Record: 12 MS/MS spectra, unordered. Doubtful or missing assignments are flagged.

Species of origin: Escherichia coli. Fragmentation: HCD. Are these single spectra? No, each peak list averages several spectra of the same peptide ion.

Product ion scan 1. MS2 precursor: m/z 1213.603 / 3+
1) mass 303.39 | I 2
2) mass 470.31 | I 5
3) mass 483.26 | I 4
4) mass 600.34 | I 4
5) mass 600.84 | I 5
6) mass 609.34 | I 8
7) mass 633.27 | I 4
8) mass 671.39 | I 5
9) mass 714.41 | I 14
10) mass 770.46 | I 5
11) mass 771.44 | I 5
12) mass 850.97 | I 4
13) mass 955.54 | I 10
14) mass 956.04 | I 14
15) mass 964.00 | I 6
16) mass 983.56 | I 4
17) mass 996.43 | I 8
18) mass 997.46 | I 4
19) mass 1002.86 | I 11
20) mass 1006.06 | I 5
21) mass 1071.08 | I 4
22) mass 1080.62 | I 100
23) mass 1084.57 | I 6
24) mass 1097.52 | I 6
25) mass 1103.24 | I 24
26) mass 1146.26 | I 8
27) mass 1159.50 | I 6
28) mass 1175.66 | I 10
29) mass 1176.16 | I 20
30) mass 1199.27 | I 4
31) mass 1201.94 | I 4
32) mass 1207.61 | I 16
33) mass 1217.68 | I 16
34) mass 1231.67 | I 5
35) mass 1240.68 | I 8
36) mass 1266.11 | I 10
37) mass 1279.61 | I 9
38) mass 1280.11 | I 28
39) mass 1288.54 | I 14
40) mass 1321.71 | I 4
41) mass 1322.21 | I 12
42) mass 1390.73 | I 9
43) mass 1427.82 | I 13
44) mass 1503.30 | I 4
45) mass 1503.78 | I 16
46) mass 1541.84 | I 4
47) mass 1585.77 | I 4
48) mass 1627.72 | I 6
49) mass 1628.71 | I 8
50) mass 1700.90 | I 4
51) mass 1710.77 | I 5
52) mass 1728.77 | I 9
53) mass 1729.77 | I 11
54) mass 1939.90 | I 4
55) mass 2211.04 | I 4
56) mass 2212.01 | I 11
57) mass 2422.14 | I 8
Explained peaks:
470.31 y4
671.39 y6
770.46 y7
983.56 y9
1080.62 y10
1217.68 y11
609.34 y11^2+
1427.82 y13
714.41 y13^2+
1700.90 y16
850.97 y16^2+
956.04 y18^2+
1071.08 y20^2+
1176.16 y22^2+
1240.68 y23^2+
1322.21 y24^2+
1390.73 y25^2+
1503.78 y27^2+
1103.24 y30^3+
1146.26 y31^3+
633.27 b6
996.43 b9
1159.50 b10
1288.54 b11
1627.72 b14
1728.77 b15
2212.01 b20
2422.14 b22
1280.11 b23^2+
600.34 y11-H2O^2+
600.84 y11-NH3^2+
1231.67 y23-H2O^2+
1710.77 b15-H2O
1207.61 precursor-H2O^3+
1628.71 b14 iso1
1729.77 b15 iso1
Likeliest peptide: MAEGPFPEHYEPIETPLGTN[Deamidated]PLHPNVVSNPVVR
How sure: 99%
Alternatives: -
Modified residues: deamidation on N20
Bonds covered: 18 of 32
Source protein: Formate dehydrogenase, nitrate-inducible, major subunit (fdnG, P24183)

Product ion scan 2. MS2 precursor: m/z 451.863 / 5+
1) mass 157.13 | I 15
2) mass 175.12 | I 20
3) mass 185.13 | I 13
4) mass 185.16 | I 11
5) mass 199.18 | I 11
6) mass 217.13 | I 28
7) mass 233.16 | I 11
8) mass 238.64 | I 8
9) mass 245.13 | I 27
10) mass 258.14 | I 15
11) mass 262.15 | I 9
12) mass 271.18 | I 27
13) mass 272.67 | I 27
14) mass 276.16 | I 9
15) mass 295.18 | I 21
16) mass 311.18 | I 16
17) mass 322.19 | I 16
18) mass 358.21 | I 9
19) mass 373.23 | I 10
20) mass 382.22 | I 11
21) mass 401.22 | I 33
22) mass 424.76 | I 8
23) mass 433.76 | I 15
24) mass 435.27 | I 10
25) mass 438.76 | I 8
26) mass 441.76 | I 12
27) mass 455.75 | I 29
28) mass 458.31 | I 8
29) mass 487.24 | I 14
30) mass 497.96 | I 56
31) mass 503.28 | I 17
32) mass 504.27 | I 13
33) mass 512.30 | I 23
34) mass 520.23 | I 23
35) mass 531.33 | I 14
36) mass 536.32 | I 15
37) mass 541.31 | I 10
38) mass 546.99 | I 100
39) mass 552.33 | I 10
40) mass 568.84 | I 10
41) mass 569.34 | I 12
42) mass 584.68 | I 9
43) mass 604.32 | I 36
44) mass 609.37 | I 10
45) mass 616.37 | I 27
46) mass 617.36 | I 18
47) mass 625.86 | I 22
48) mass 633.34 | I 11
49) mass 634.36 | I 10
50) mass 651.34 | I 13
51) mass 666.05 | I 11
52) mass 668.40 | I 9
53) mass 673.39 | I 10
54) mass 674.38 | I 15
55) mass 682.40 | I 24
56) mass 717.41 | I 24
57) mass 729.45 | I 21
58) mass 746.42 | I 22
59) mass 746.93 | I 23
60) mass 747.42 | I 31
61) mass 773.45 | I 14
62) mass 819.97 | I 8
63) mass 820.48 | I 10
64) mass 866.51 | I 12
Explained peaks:
276.16 y2
503.28 y4
616.37 y5
729.45 y6
866.51 y7
433.76 y7^2+
497.96 y13^3+
819.97 y14^2+
546.99 y14^3+
584.68 y15^3+
666.05 y17^3+
504.27 b4
617.36 b5
258.14 y2-H2O
487.24 b4-NH3
358.21 internal-PFI
373.23 internal-KPF
633.34 internal-PFIFGA
820.48 y14^2+ iso1
Likeliest peptide: MKPFIFGARNKVHIINLEK
How sure: 99%
Alternatives: -
Modified residues: none
Bonds covered: 9 of 18
Source protein: Small ribosomal subunit protein uS2 (rpsB, P0A7V0)

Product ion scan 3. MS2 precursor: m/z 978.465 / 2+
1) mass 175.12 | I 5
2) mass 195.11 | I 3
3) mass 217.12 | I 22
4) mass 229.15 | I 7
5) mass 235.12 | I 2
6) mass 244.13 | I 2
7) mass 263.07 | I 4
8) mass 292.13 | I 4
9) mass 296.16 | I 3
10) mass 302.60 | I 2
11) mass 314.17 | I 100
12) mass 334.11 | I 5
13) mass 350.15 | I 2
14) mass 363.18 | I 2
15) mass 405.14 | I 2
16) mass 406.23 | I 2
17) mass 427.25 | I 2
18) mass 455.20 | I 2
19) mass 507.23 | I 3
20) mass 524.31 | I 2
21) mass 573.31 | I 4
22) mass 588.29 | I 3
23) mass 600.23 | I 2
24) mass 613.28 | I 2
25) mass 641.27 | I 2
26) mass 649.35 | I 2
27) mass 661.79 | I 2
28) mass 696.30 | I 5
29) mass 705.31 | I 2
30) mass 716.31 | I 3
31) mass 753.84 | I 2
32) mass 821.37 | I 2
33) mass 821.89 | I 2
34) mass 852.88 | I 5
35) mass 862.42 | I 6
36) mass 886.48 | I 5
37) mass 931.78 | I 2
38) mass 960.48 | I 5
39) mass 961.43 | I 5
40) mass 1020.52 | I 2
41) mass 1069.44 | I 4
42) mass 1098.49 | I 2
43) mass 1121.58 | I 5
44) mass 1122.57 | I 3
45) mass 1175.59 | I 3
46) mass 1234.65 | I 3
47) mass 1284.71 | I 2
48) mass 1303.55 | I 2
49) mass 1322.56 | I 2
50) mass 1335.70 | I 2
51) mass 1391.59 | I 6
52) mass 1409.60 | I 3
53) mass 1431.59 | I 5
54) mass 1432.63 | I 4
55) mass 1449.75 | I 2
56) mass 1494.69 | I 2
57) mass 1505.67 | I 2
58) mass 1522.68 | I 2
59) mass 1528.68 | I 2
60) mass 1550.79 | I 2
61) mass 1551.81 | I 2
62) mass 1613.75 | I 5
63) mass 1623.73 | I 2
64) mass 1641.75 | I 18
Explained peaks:
406.23 y4
1020.52 y10
1121.58 y11
1234.65 y12
1335.70 y13
1551.81 y15
263.07 b2
334.11 b3
405.14 b4
217.12 y2-NH3
573.31 y6-NH3
1122.57 y11 iso1
Likeliest peptide: M[Oxidation]DAATN[Deamidated]TITTTNNALTASK
How sure: 90%
Alternatives: -
Modified residues: oxidation on M1 and deamidation on N6
Bonds covered: 8 of 18

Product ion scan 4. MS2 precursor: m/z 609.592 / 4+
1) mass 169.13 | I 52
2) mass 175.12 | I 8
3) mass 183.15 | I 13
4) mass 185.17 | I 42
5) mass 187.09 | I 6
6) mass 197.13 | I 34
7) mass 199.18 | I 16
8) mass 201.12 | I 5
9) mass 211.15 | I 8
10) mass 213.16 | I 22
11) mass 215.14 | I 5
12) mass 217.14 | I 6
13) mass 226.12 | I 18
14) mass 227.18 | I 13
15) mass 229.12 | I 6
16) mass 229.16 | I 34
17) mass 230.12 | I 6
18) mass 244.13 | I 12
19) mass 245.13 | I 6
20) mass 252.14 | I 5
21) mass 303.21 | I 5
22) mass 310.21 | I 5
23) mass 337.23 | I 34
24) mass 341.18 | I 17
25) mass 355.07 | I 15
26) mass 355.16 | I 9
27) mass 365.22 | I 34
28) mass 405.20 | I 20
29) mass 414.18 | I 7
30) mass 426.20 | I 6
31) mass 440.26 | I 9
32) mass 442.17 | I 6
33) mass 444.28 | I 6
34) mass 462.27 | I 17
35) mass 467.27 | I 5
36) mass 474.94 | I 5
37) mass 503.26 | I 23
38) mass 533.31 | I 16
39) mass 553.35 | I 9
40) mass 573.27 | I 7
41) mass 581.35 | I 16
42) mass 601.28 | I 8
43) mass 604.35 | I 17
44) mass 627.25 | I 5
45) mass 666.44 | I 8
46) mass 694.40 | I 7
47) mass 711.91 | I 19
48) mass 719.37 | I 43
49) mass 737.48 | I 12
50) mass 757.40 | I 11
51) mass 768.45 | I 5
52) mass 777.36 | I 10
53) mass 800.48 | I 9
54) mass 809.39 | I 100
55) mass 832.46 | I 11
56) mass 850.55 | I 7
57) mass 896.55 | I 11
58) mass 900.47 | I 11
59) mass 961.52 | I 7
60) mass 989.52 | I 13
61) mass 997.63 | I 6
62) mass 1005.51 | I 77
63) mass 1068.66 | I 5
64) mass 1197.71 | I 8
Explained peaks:
303.21 y3
440.26 y4
553.35 y5
666.44 y6
737.48 y7
850.55 y8
997.63 y9
1068.66 y10
1197.71 y11
711.91 y13^2+
474.94 y13^3+
768.45 y14^2+
900.47 b8
Likeliest peptide: MKQIGNVELPQEAFLAILHVGK
How sure: 90%
Alternatives: -
Modified residues: none
Bonds covered: 11 of 21
Source protein: Elongation factor 4 (lepA, P60785)

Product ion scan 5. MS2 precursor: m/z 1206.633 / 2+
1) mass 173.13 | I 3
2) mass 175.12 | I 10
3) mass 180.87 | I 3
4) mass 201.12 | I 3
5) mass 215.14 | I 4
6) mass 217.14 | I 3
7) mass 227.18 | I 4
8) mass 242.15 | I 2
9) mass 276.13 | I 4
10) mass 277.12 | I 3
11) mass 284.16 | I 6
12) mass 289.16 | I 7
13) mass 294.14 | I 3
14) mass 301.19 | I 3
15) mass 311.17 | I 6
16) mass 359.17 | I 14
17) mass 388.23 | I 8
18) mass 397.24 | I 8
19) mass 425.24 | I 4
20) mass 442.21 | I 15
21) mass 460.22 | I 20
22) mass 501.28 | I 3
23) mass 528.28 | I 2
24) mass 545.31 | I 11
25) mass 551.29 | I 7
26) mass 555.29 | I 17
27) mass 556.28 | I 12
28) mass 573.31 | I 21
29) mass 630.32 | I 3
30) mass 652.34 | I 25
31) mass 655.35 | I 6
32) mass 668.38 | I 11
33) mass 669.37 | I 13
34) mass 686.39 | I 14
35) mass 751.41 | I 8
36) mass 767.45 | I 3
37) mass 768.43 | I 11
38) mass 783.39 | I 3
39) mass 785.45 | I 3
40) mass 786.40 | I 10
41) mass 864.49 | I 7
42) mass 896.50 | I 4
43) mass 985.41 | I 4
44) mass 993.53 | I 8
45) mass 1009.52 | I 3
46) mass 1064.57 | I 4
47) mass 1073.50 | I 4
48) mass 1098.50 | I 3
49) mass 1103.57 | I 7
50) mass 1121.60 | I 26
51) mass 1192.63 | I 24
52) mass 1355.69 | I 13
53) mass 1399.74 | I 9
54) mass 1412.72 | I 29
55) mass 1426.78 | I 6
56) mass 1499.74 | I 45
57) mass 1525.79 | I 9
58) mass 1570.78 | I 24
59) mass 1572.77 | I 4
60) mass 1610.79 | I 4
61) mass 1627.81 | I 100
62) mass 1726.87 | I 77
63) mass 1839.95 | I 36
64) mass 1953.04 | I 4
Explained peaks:
175.12 y1
289.16 y2
388.23 y3
551.29 y4
652.34 y5
751.41 y6
864.49 y7
993.53 y8
1064.57 y9
1121.60 y10
1192.63 y11
1355.69 y12
1412.72 y13
1499.74 y14
1570.78 y15
1627.81 y16
1726.87 y17
1839.95 y18
1953.04 y19
359.17 b3
460.22 b4
573.31 b5
686.39 b6
785.45 b7
1610.79 y16-NH3
442.21 b4-H2O
555.29 b5-H2O
556.28 b5-NH3
668.38 b6-H2O
669.37 b6-NH3
767.45 b7-H2O
768.43 b7-NH3
217.14 a2
545.31 a5
173.13 internal-VT-CO
201.12 internal-VT
215.14 internal-TL
227.18 internal-LI
Likeliest peptide: MLNTLIVGASGYAGAELVTYVNR
How sure: 99%
Alternatives: -
Modified residues: none
Bonds covered: 20 of 22
Source protein: N-acetyl-gamma-glutamyl-phosphate reductase (argC, P11446)

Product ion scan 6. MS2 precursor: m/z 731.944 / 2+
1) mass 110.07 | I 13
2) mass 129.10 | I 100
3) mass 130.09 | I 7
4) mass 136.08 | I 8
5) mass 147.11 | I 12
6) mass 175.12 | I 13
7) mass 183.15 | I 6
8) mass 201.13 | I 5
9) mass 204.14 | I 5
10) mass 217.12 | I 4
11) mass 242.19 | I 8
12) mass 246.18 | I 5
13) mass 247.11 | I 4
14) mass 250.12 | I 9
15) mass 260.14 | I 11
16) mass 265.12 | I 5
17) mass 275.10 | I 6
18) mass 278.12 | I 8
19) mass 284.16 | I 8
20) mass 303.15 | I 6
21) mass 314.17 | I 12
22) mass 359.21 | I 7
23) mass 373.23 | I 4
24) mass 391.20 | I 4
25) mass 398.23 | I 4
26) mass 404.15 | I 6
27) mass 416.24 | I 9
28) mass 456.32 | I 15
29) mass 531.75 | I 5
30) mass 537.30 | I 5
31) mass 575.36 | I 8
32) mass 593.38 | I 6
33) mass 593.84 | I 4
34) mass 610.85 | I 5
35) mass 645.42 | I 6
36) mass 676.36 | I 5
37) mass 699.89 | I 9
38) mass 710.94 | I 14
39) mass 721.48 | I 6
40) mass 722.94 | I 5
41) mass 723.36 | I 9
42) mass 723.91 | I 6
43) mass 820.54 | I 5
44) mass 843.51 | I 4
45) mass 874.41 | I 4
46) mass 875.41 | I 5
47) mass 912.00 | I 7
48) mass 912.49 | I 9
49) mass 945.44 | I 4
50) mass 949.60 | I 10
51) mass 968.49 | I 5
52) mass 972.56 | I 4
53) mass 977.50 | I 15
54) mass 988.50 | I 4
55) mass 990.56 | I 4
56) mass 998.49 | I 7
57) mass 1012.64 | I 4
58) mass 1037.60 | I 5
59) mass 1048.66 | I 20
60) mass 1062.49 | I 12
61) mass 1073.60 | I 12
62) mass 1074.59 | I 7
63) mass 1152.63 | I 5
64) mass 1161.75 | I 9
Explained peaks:
147.11 y1
246.18 y2
456.32 y4
593.38 y5
721.48 y6
820.54 y7
949.60 y8
1048.66 y9
1161.75 y10
645.42 y11^2+
129.10 y1-H2O
130.09 y1-NH3
990.56 b8-NH3
722.94 precursor-H2O^2+
110.07 H immonium
Likeliest peptide: [Acetyl]-MKIVEVKHPLVK
How sure: 99%
Alternatives: -
Modified residues: acetylation on the N-terminus
Bonds covered: 10 of 11
Source protein: Uracil phosphoribosyltransferase (upp, P0A8F0)

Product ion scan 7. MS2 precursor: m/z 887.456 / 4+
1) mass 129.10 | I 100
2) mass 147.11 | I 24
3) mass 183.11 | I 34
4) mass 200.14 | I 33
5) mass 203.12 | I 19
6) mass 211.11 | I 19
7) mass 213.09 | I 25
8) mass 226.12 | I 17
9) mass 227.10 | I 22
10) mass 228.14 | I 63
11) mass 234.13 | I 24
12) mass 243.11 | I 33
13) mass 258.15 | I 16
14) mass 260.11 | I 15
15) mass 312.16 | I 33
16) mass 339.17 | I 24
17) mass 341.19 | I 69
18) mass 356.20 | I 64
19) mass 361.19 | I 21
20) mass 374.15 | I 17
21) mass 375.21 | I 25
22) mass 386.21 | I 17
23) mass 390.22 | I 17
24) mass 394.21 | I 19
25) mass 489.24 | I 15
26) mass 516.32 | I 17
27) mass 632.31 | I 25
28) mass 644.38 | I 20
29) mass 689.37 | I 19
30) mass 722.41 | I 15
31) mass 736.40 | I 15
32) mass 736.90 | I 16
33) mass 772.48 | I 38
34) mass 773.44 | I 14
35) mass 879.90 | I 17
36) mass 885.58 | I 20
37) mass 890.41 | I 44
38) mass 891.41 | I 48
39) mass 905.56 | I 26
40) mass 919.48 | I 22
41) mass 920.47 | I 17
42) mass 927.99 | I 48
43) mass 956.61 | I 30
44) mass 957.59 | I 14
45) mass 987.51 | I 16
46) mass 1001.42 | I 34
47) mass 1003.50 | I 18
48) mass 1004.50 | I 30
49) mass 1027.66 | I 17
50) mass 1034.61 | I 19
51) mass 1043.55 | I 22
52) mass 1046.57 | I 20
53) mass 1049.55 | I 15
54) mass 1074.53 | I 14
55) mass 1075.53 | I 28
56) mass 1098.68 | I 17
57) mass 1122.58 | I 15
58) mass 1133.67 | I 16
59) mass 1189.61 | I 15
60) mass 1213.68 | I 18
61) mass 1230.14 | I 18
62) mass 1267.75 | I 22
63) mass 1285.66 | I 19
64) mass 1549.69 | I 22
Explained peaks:
147.11 y1
516.32 y4
644.38 y5
772.48 y6
885.58 y7
956.61 y8
1027.66 y9
1098.68 y10
1213.68 y11
927.99 y17^2+
1122.58 y20^2+
1230.14 y22^2+
228.14 b2
356.20 b3
129.10 y1-H2O
258.15 y2-NH3
386.21 y3-NH3
919.48 y17-NH3^2+
211.11 b2-NH3
339.17 b3-NH3
1285.66 b11-H2O
200.14 a2
361.19 internal-VNF
374.15 internal-NQM
375.21 internal-NFL
390.22 internal-FNK
Likeliest peptide: LNQMVNFLQSQFNKPSAEEQDAAALKQLQQK
How sure: 90%
Alternatives: -
Modified residues: none
Bonds covered: 14 of 30
Source protein: GTP pyrophosphokinase (relA, P0AG20)

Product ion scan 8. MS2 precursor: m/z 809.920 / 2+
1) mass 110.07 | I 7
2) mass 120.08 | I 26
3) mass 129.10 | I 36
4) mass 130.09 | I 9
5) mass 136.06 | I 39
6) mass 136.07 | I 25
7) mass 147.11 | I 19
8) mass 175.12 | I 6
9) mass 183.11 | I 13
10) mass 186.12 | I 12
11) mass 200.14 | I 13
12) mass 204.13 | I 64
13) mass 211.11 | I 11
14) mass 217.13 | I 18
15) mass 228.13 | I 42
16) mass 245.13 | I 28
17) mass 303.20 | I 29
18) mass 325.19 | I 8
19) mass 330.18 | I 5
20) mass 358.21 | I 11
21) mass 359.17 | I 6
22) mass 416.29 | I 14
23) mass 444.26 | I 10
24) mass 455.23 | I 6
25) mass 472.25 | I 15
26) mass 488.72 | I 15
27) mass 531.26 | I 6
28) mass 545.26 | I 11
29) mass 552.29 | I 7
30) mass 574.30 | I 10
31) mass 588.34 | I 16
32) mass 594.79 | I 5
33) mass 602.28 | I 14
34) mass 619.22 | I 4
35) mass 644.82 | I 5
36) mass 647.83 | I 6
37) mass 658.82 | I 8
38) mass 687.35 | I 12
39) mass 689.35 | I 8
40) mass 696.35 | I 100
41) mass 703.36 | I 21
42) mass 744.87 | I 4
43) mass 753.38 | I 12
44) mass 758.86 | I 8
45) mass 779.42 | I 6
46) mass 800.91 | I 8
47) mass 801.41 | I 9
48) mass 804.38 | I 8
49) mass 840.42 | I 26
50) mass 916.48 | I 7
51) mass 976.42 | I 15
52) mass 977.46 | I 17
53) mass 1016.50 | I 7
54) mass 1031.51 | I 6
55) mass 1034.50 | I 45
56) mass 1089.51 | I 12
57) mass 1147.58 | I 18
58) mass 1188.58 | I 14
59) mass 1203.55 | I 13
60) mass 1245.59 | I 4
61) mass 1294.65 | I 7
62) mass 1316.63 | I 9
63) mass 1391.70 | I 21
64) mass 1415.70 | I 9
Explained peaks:
147.11 y1
204.13 y2
303.20 y3
416.29 y4
588.34 y6
703.36 y7
840.42 y8
1034.50 y10
1147.58 y11
574.30 y11^2+
1294.65 y12
647.83 y12^2+
1391.70 y13
696.35 y13^2+
753.38 y14^2+
228.13 b2
325.19 b3
472.25 b4
779.42 b7
916.48 b8
1031.51 b9
1203.55 b11
602.28 b11^2+
1316.63 b12
658.82 b12^2+
1415.70 b13
129.10 y1-H2O
130.09 y1-NH3
186.12 y2-H2O
687.35 y13-H2O^2+
744.87 y14-NH3^2+
211.11 b2-NH3
455.23 b4-NH3
200.14 a2
444.26 a4
800.91 precursor-H2O^2+
217.13 internal-PF-CO
245.13 internal-PF
358.21 internal-PFI
359.17 internal-NPF
552.29 internal-PFIGH
689.35 internal-PFIGHH
110.07 H immonium
120.08 F immonium
801.41 precursor-H2O^2+ iso1
Likeliest peptide: LNPFIGHHN[Deamidated]GDIVGK
How sure: 99%
Alternatives: -
Modified residues: deamidation on N9
Bonds covered: 12 of 14
Source protein: Aspartate ammonia-lyase (aspA, P0AC38)

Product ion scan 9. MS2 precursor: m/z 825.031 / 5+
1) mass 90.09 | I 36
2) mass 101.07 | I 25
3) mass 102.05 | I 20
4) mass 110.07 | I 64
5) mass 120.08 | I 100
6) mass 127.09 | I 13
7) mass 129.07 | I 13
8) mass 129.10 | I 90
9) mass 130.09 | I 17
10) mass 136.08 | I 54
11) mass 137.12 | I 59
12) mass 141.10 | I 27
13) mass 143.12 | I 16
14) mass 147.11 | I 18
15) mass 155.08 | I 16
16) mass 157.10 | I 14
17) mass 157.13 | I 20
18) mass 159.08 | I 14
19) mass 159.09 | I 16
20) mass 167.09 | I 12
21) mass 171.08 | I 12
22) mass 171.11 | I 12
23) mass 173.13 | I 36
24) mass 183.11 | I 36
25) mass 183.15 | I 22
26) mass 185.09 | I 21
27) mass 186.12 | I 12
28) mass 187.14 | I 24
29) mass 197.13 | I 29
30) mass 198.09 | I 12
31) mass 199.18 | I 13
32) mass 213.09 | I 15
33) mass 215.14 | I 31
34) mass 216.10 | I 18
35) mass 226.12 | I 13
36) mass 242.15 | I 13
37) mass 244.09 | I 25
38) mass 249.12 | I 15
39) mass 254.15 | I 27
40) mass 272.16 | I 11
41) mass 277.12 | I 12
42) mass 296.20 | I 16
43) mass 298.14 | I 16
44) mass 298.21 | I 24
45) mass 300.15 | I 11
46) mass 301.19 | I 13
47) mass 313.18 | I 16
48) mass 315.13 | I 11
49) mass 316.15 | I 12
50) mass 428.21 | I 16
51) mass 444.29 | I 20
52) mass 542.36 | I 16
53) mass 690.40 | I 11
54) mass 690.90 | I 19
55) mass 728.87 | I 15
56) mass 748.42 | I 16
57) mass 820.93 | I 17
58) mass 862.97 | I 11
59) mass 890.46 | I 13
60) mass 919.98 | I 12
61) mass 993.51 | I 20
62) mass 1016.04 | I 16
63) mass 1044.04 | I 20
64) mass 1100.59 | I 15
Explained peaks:
147.11 y1
1016.04 y18^2+
215.14 b2
129.10 y1-H2O
130.09 y1-NH3
197.13 b2-H2O
296.20 b3-H2O
187.14 a2
298.14 internal-DLS-H2O
316.15 internal-DLS
102.05 E immonium
110.07 H immonium
120.08 F immonium
159.09 W immonium
Likeliest peptide: LTVTVFKVTGETN[Deamidated]TDDLSPAPDAWSRPDIPLHALAMLK
How sure: 60%
Alternatives: -

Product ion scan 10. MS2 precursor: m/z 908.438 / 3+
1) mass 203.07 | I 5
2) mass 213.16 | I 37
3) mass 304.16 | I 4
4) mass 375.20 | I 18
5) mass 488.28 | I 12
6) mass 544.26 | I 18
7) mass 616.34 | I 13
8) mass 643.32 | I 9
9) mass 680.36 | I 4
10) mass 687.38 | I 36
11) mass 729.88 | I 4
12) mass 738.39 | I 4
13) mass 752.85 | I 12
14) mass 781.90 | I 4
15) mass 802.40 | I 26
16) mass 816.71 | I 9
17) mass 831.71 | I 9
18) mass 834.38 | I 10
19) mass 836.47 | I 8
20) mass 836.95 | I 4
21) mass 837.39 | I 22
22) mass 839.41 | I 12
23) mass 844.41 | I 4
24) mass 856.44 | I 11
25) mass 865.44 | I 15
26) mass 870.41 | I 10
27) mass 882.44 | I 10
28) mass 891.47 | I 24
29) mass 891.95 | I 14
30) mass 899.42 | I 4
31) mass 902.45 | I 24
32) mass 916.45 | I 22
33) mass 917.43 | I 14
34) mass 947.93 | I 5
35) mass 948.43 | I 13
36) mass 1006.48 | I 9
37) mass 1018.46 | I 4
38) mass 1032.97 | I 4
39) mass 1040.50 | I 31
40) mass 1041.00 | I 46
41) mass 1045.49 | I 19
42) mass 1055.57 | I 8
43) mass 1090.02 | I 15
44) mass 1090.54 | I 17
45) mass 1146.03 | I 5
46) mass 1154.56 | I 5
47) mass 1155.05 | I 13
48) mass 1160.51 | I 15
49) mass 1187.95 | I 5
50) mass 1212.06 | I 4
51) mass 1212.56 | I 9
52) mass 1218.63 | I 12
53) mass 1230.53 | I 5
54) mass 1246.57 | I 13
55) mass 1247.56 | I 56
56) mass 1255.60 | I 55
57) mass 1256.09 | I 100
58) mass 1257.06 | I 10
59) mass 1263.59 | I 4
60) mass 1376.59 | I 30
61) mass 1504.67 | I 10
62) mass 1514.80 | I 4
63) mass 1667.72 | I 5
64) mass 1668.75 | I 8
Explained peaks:
304.16 y2
375.20 y3
488.28 y4
616.34 y5
687.38 y6
802.40 y7
916.45 y8
1045.49 y9
1160.51 y10
1247.56 y11
1376.59 y12
1504.67 y13
752.85 y13^2+
1667.72 y14
834.38 y14^2+
948.43 y16^2+
1041.00 y18^2+
1090.54 y19^2+
1155.05 y20^2+
1212.56 y21^2+
1256.09 y22^2+
213.16 b2
544.26 b5
643.32 b6
899.42 y8-NH3
1230.53 y11-NH3
1146.03 y20-H2O^2+
729.88 b13-H2O^2+
902.45 precursor-H2O^3+
203.07 internal-SD
Likeliest peptide: LVSDEVGKN[Deamidated]LYKESDENDAQIAER
How sure: 99%
Alternatives: -
Modified residues: deamidation on N9
Bonds covered: 19 of 23
Source protein: 1-deoxyxylulose-5-phosphate synthase YajO (yajO, P77735)

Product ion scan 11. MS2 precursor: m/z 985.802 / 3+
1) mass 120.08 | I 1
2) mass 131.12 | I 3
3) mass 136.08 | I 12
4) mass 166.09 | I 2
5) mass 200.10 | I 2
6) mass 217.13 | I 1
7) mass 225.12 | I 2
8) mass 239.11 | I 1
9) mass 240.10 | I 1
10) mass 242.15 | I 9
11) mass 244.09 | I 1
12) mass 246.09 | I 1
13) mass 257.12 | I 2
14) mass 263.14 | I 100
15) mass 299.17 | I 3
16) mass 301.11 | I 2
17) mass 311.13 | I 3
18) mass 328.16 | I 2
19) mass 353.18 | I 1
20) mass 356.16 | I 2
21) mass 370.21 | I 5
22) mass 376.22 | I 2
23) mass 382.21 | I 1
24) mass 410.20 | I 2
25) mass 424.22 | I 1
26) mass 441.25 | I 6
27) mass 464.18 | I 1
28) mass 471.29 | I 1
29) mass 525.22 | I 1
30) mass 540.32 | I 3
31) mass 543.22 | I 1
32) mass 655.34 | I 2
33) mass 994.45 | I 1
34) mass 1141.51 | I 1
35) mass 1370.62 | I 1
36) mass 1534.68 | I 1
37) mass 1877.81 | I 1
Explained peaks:
166.09 y1
263.14 y2
376.22 y3
242.15 b2
370.21 b3
441.25 b4
540.32 b5
655.34 b6
225.12 b2-NH3
353.18 b3-NH3
424.22 b4-NH3
200.10 internal-QA
244.09 internal-DQ
257.12 internal-QQ
299.17 internal-QAV
301.11 internal-NAD
328.16 internal-QQA
464.18 internal-NADY
120.08 F immonium
136.08 Y immonium
Likeliest peptide: LQQAVDQTYTQFHSLNGGQNADYIPF
How sure: 90%
Alternatives: -
Modified residues: none
Bonds covered: 8 of 25

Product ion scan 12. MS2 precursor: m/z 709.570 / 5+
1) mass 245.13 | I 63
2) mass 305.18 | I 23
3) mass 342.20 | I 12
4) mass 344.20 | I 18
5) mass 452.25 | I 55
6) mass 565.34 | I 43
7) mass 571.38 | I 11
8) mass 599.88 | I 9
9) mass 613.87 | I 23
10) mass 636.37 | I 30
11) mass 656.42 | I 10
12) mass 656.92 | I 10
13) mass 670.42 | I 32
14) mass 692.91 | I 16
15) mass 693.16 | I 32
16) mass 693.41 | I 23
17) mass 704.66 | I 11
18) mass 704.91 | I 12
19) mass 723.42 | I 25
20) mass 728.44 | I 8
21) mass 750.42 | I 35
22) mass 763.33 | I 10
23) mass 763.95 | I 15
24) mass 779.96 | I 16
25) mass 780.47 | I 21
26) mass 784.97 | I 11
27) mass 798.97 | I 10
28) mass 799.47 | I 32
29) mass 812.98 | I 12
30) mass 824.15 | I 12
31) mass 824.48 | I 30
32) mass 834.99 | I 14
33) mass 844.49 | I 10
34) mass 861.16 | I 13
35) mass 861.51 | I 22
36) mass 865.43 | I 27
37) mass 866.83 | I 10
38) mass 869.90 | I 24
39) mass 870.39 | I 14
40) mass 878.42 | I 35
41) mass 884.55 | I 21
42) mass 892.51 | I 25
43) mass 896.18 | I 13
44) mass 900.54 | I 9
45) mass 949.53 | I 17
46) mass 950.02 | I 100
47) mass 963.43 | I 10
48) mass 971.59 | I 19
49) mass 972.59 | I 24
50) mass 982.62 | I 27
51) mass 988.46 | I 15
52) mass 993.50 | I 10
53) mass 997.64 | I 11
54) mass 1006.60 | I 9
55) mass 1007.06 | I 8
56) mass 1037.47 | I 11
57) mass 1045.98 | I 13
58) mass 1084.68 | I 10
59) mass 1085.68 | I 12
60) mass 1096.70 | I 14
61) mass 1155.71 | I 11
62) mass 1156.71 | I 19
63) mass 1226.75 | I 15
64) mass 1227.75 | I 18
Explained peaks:
305.18 y3
452.25 y4
565.34 y5
636.37 y6
750.42 y7
993.50 y9
245.13 b2
344.20 b3
1226.75 b11
613.87 b11^2+
670.42 b12^2+
812.98 b15^2+
869.90 y15-H2O^2+
870.39 y15-NH3^2+
1037.47 y18-H2O^2+
342.20 internal-ILD
1227.75 b11 iso1
Likeliest peptide: MLVSKKPMVLVILDGYGYREEQ[Deamidated]QDNAIFSAK
How sure: 60%
Alternatives: MLVSKKPMVLVILDGYGYR[Deamidated]EEQQDNAIFSAK (confidence 15%); MLVSKKPMVLVILDGYGYREEQQDN[Deamidated]AIFSAK (confidence 10%)
Source protein: 2,3-bisphosphoglycerate-independent phosphoglycerate mutase (gpmI, P37689)